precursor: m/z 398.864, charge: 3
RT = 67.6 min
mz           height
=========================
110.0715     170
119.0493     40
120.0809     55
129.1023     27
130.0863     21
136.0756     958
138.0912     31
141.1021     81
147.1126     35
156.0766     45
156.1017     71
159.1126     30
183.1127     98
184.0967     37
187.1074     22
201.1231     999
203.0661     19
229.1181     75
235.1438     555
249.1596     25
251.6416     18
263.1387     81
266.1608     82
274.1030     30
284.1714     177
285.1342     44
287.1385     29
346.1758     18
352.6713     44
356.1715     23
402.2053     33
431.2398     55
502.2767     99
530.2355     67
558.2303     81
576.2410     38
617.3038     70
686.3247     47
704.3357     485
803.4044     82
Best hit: DLYVSDAFHK
Reliability: high, 99%
Monoisotopic mass: 1193.5717 Da | Share of listed intensity explained: 87% | Bond coverage: 8 of 9 | From protein: Antithrombin-III (SERPINC1, P01008) | Position in protein: 393-402 | Protein's organism: Homo sapiens | Neutral mass: 1193.570 Da | Order not fixed by the main ion series: D1-L2
Peaks accounted for: {"110.07": "imm H", "120.08": "imm F", "129.10": "y1-H2O", "130.09": "y1-NH3", "136.08": "imm Y", "147.11": "y1", "159.11": "internal VS-CO", "187.11": "internal VS", "201.12": "a2", "203.07": "internal SD", "229.12": "b2", "235.14": "internal YV-CO", "251.64": "y4++", "263.14": "internal YV", "266.16": "y2-H2O", "274.10": "internal SDA", "284.17": "y2", "285.13": "internal FH", "352.67": "y6++", "356.17": "internal AFH", "402.21": "y7++", "431.24": "y3", "502.28": "y4", "617.30": "y5", "686.32": "y6-H2O", "704.34": "y6", "803.40": "y7"}

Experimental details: The biological source of the sample is Homo sapiens. Sample conditions: extract: depleted plasma, basic reversed-phase peptide fraction; fraction: 5. Precursors were fragmented using HCD.